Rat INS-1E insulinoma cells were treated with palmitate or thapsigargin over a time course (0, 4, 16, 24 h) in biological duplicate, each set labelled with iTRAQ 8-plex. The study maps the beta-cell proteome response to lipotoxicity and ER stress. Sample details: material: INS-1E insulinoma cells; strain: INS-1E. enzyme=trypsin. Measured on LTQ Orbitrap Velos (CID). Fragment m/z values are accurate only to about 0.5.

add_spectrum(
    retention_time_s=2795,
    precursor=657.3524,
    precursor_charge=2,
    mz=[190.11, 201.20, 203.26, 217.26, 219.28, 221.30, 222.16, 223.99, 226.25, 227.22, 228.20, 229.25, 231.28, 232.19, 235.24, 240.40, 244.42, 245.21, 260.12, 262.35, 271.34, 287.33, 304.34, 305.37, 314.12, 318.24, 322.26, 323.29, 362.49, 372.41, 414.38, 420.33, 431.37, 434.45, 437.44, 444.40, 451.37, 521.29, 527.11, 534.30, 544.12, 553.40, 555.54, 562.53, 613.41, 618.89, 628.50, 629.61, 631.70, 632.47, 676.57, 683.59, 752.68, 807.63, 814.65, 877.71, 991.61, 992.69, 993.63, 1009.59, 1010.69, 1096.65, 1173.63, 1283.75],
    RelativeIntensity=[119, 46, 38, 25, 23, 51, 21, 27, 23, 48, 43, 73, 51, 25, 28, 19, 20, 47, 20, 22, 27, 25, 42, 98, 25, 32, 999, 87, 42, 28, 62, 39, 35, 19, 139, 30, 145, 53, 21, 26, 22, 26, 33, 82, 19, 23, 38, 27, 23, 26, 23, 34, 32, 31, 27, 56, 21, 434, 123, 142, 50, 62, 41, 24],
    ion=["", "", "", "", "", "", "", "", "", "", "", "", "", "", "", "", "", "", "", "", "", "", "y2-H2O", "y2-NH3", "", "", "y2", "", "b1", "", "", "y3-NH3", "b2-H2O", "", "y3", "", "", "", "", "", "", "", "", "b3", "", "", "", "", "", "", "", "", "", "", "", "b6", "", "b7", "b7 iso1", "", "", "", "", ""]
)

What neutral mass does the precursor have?
By the relation M = (m/z − 1.00728) × 2, M is 1312.690 Da.

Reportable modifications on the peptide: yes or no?
Yes. Mods: an iTRAQ 8-plex tag on the N-terminus.

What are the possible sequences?
[iTRAQ8plex]-GSLSLDDFR
Certainty: 90%

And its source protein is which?
Sorting nexin 14 (Snx14, A0A8I6AT69, Rattus norvegicus), residues 511 to 519 (other genes whose proteins hold it: 1).